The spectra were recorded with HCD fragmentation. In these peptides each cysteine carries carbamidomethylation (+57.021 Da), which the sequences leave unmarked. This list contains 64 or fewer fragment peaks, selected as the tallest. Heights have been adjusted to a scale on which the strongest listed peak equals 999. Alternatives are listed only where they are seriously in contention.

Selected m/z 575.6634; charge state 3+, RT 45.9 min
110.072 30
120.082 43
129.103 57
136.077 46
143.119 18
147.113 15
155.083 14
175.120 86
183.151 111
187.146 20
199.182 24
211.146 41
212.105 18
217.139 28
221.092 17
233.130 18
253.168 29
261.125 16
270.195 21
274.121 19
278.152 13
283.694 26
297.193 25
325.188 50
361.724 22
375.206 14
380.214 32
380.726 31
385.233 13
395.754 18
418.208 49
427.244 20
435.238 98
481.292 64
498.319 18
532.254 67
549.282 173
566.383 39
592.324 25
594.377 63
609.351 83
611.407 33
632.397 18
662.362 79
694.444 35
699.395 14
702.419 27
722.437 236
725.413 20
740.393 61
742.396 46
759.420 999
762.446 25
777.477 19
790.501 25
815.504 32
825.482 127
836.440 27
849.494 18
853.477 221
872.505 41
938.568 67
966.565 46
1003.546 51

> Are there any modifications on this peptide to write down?
None.

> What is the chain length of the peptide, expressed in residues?
Residue count: 15.

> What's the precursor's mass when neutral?
Neutral mass: 1723.968 Da; formula: (m/z − 1.00728) × 3.

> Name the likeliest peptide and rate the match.
1. IRGPGLQMLPINPYR: 0.99

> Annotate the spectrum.
mz,ion
175.120,y1 +R
435.238,y3 +PY
549.282,y4 +N
662.362,y5 +I
759.420,y6 +P
380.214,y6²⁺
872.505,y7 +L
1003.546,y8 +M
270.195,b2 +IR
481.292,b5 +GPG
594.377,b6 +L
722.437,b7 +Q
361.724,b7²⁺
853.477,b8 +M
427.244,b8²⁺
966.565,b9 +L
418.208,y3-NH3
532.254,y4-NH3
742.396,y6-NH3
253.168,b2-NH3
566.383,a6
694.444,a7
825.482,a8
938.568,a9
155.083,int(GP)
183.151,int(LP-CO)
211.146,int(LP)
212.105,int(NP)
233.130,int(PY-CO)
261.125,int(PY)
325.188,int(PIN)
136.077,imm. Y

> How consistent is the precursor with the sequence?
The deviation from the calculated m/z of 575.6591 is +7.4 ppm.